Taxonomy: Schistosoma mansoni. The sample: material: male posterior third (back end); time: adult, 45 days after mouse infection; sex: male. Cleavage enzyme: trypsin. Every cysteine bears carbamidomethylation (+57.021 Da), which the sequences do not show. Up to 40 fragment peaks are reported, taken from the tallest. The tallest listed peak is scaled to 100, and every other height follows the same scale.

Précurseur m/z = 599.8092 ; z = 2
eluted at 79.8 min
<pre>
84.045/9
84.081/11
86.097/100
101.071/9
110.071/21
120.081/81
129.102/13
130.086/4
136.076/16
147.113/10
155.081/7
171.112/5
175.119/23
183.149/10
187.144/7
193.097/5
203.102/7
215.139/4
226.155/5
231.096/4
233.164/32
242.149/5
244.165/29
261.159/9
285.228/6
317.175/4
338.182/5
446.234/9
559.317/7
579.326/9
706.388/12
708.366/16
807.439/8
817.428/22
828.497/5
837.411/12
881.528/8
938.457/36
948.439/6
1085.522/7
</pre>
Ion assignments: y1 175.119 | y2 338.182 | y4 579.326 | y5 708.366 | y6 837.411 | y7 938.457 | y8 1085.522 | b2 261.159 | a2 233.164 | internal-TE-CO 203.102 | internal-TE 231.096 | internal-QI 242.149 | E-H2O immonium 84.045 | L/I immonium 86.097 | Q immonium 101.071 | F immonium 120.081 | Y immonium 136.076
Possible peptides:
1. LFTEEQIYR | almost certain
Elemental formula: C55H83N13O17 | Monoisotopic mass: 1197.6030 Da | Mass error: +0.7 ppm | Matched intensity: 63% | Backbone bonds with an ion: 7 of 8 | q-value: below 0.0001 | Protein match: Glucose-6-phosphate 1-dehydrogenase (A0A5K4F9P4) | Organism: Schistosoma mansoni | Residues whose order the peaks leave open: Q6-I7